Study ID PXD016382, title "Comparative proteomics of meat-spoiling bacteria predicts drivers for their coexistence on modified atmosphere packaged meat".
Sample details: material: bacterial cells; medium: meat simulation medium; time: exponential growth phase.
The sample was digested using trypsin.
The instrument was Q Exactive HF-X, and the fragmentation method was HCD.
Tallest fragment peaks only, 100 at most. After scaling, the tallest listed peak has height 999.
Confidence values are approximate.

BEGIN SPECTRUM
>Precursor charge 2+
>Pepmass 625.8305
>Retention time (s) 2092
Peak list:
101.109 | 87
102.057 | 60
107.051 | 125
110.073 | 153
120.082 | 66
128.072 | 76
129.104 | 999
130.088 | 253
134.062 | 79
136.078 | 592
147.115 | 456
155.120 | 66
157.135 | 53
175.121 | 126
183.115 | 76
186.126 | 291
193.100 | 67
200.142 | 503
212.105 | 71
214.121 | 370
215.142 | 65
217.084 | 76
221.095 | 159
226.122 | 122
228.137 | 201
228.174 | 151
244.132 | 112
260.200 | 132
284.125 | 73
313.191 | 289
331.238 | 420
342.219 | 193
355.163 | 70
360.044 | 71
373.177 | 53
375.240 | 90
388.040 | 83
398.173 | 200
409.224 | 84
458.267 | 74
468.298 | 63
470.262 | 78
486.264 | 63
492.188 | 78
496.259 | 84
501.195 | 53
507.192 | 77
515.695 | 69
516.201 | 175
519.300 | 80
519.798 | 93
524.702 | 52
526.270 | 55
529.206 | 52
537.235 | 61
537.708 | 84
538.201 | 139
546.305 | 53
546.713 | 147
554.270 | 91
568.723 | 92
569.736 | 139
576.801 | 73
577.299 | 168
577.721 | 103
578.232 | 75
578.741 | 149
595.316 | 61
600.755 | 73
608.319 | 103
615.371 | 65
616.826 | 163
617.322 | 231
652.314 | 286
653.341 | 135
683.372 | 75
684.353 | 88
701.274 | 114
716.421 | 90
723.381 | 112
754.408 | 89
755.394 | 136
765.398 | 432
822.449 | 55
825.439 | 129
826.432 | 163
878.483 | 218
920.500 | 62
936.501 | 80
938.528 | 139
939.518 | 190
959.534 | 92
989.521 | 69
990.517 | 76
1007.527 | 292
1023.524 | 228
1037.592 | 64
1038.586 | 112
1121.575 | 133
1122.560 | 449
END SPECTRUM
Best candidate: KN[+0.9840]EIINEYAR, 99%
Modified residues: deamidation on N2
Calculated mass: 1249.6303 Da
Precursor error: +12.9 ppm
Intensity explained: 25%
Bond coverage: 7 of 9
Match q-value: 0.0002
Taxon: Leuconostoc gelidum
Labelled peaks:
m/z 101.109: a1+
m/z 102.057: imm E
m/z 136.078: imm Y
m/z 175.121: y1+
m/z 226.122: b2-H2O+
m/z 244.132: b2+
m/z 355.163: b3-H2O+
m/z 373.177: b3+
m/z 409.224: y3+
m/z 458.267: a4+
m/z 486.264: b4+
m/z 616.826: prec-H2O++
m/z 617.322: prec-NH3++
m/z 652.314: y5+
m/z 765.398: y6+
m/z 878.483: y7+
m/z 989.521: y8-H2O+
m/z 990.517: y8-H2O+ isotope
m/z 1007.527: y8+
m/z 1122.560: y9+